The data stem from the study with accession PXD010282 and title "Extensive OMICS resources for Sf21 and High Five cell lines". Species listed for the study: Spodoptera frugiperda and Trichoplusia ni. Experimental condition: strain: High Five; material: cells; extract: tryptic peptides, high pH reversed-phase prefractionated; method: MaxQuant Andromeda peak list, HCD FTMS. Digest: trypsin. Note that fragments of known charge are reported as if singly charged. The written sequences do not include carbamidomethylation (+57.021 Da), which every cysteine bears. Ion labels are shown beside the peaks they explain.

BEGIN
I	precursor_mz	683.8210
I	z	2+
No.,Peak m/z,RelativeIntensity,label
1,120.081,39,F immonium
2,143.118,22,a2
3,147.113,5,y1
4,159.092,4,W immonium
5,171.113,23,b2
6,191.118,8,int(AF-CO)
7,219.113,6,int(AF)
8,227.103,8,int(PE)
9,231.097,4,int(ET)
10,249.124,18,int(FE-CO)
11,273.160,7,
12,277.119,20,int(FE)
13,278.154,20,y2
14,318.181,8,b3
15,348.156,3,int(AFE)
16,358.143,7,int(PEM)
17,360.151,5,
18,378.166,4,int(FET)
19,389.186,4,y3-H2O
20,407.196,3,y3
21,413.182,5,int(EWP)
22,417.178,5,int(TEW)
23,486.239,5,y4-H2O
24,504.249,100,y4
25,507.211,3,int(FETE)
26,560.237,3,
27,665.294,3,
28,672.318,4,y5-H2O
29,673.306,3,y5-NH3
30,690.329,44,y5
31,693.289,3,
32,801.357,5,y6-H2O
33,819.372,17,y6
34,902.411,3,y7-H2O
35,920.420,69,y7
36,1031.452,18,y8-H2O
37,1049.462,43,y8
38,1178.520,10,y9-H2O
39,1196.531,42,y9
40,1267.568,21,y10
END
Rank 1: VAFETEWPEMK
Match confidence: 0.99
Calculated monoisotopic mass: 1365.6275 Da; Error: -0.0 ppm; Explained intensity: 97%; Bonds covered: 10 of 10; Organism: Trichoplusia ni; Precursor neutral mass: 1365.627 Da; Stretches of unproven order: none